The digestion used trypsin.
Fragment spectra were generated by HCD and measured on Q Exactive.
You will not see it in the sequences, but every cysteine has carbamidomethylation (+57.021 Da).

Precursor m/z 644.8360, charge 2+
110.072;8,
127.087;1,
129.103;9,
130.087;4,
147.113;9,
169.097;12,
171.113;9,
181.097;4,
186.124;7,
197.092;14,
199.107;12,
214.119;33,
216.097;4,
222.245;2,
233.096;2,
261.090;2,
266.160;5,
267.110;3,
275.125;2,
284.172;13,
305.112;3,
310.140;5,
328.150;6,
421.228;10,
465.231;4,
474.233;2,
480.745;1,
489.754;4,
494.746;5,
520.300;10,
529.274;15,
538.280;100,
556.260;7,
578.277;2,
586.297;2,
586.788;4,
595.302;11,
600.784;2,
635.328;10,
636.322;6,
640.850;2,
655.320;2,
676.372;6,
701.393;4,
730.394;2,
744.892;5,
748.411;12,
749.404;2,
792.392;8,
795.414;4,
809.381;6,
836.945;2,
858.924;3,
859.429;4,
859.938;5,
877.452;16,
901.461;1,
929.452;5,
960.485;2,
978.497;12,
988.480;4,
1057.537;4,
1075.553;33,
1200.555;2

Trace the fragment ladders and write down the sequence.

The precursor at m/z 644.8360 with charge 2+ has a neutral mass of 1287.657 Da.

The y series goes from the C-terminus, and its starting value is water plus a proton (19.018):
y1 147.113: +128.095 = K
y2 284.172: +137.059 = H
y3 421.228: +137.056 = H
y4 520.300: +99.072 = V
y5 635.328: +115.028 = D
y6 748.411: +113.083 = L/I
y7 877.452: +129.041 = E
y8 978.497: +101.045 = T
y9 1075.553: +97.056 = P
Intact peptide (MH+) less the final y ion: 213.11 = perhaps G + R, or N + V (order unknown)

These singly charged ions give only part of the sequence: [213.11 Da]PTELDVHHK. Any L could be I.

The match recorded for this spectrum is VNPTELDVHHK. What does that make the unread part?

Gap 213.11 -> VN (213.111)
Its calculated mass is 1287.657 Da, and the precursor gives 1287.657.

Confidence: 0.99
What each peak is: [(110.072, "immonium H"), (129.103, "y1-18"), (130.087, "y1-17"), (147.113, "y1"), (171.113, "int. PT-28"), (181.097, "int. PT-18"), (186.124, "a2"), (197.092, "b2-17"), (199.107, "int. PT"), (214.119, "b2"), (266.160, "y2-18"), (275.125, "int. HH"), (284.172, "y2"), (310.140, "int. PTE-18"), (328.150, "int. PTE"), (421.228, "y3"), (480.745, "y8-18(2+)"), (489.754, "y8(2+)"), (520.300, "y4"), (529.274, "y9-18(2+)"), (538.280, "y9(2+)"), (556.260, "int. PTELD"), (586.297, "y10-18(2+)"), (586.788, "y10-17(2+)"), (595.302, "y10(2+)"), (635.328, "y5"), (636.322, "prec-17(2+)"), (730.394, "y6-18"), (748.411, "y6"), (877.452, "y7"), (960.485, "y8-18"), (978.497, "y8"), (988.480, "b9-17"), (1057.537, "y9-18"), (1075.553, "y9")]